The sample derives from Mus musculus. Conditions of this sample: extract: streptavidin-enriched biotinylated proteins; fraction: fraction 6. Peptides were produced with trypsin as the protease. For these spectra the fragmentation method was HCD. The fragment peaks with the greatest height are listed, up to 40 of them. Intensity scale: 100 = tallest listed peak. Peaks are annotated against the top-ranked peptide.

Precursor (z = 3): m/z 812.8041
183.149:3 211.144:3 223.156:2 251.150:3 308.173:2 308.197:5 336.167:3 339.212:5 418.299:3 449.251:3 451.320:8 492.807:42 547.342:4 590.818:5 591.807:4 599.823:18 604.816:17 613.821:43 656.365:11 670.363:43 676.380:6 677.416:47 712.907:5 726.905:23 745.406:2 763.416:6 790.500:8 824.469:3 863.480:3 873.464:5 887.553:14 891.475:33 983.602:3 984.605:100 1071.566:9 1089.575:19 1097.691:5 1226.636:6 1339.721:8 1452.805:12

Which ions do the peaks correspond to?
451.320: y1 +K(+304.21), 677.416: y3 +PE, 339.212: y3^2, 790.500: y4 +L, 887.553: y5 +P, 984.605: y6 +P, 492.807: y6^2, 1097.691: y7 +I, 418.299: b1 +(+304.21)-L, 547.342: b2 +E, 676.380: b3 +E, 763.416: b4 +S, 891.475: b5 +Q, 1089.575: b7 +PT, 1226.636: b8 +H, 613.821: b8^2, 1339.721: b9 +L, 670.363: b9^2, 1452.805: b10 +I, 726.905: b10^2, 745.406: b4-H2O, 873.464: b5-H2O, 1071.566: b7-H2O, 604.816: b8-H2O^2, 863.480: a5, 183.149: int(IP-CO), 211.144: int(IP), 223.156: int(HL-CO), 251.150: int(HL), 308.197: int(IPP), 336.167: int(PTH), 449.251: int(PTHL)

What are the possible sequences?
1. (+304.21)-LEESQPTHLIPPLPEK(+304.21) - 99%

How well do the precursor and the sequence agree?
With a calculated m/z of 812.8046, the error comes to -0.7 ppm.

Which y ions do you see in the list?
y1, y3, y4, y5, y6 and y7.

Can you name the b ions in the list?
b1, b2, b3, b4, b5, b7, b8, b9 and b10.

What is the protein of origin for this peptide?
Sorting nexin-30 (Snx30, Q8CE50), residues 143 to 158.